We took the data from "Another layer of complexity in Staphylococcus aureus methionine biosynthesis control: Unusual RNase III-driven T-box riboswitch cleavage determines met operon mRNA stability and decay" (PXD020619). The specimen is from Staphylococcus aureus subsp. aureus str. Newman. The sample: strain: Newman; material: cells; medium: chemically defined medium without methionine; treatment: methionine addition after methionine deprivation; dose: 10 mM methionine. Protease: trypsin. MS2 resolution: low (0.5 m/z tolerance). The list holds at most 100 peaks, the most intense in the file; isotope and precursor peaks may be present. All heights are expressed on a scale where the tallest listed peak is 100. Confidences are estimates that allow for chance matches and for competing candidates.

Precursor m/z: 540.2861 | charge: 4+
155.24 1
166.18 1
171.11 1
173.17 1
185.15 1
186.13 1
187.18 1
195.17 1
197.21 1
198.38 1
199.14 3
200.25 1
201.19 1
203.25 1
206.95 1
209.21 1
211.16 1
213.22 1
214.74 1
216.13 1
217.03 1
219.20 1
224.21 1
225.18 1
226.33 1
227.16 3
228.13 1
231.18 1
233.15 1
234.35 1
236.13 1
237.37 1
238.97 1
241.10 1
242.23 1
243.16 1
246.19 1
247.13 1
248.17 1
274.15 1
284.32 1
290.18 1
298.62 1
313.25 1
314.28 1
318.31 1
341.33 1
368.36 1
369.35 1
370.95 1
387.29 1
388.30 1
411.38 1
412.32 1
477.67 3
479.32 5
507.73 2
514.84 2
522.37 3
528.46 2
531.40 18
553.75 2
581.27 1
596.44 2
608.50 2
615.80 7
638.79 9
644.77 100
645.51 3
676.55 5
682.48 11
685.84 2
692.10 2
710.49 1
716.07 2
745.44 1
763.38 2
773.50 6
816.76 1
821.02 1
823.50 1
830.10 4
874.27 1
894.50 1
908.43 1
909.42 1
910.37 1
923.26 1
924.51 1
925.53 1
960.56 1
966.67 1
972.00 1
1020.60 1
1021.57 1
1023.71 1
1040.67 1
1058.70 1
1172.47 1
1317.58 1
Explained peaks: 644.77 y18+++; 682.48 y19+++; 638.79 y18-H2O+++; 773.50 y14++; 830.10 y15++; 477.67 y13+++; 227.16 b2; 199.14 a2; 716.07 y13++; 608.50 y11++; 553.75 y15+++
Likeliest peptide: ILSGELDSQTGHVSLGK[Label:13C(6)15N(2)]NER[Label:13C(6)15N(4)] [high]
Modified residues: a heavy SILAC label on K17 and a heavy SILAC label on R20; Precursor error: +0.4 ppm; Intensity explained: 66%; Source protein: ABC transporter ATP-binding protein (NWMN_1303, A0A0H3KCP0); Protein positions: 46-65; Species: Staphylococcus aureus; Precursor neutral mass: 2157.115 Da